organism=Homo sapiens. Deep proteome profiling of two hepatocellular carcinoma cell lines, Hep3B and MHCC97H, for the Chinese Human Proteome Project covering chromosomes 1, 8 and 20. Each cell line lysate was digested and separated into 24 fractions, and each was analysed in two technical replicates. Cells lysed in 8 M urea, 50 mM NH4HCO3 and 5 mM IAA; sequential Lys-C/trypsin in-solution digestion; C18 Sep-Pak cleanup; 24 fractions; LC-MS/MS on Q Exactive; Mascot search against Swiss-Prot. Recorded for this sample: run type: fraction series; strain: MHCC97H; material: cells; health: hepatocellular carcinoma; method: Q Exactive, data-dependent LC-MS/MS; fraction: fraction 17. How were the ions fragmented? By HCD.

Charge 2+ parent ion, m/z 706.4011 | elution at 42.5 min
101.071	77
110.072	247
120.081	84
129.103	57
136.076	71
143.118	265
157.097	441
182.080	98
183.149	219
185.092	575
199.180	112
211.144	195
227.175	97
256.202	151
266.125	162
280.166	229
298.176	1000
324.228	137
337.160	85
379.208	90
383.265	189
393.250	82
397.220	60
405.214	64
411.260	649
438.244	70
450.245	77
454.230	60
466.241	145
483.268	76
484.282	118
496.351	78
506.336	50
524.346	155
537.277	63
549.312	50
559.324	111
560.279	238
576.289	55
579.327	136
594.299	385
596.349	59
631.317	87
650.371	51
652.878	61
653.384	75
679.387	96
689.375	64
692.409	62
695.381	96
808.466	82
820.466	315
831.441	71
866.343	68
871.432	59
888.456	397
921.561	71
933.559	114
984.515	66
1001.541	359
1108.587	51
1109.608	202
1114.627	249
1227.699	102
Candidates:
  SPILLGSLAHQIY (prob. 0.99)
Formula: C66H106N16O18; Cleavages seen: 9 of 12; Organism: Homo sapiens
Fragment ions: [(182.080, "y1"), (560.279, "y4"), (631.317, "y5"), (831.441, "y7"), (888.456, "y8"), (1001.541, "y9"), (1114.627, "y10"), (1227.699, "y11"), (185.092, "b2"), (298.176, "b3"), (411.260, "b4"), (524.346, "b5"), (559.324, "b11++"), (405.214, "y3-H2O"), (871.432, "y8-NH3"), (984.515, "y9-NH3"), (549.312, "y10-NH3++"), (280.166, "b3-H2O"), (393.250, "b4-H2O"), (506.336, "b5-H2O"), (157.097, "a2"), (383.265, "a4"), (496.351, "a5"), (183.149, "PI-CO internal"), (199.180, "IL-CO internal"), (211.144, "PI internal"), (227.175, "IL internal"), (266.125, "HQ internal"), (324.228, "PIL internal"), (337.160, "AHQ internal"), (379.208, "HQI internal"), (450.245, "LAHQ internal"), (101.071, "immonium Q"), (110.072, "immonium H"), (136.076, "immonium Y")]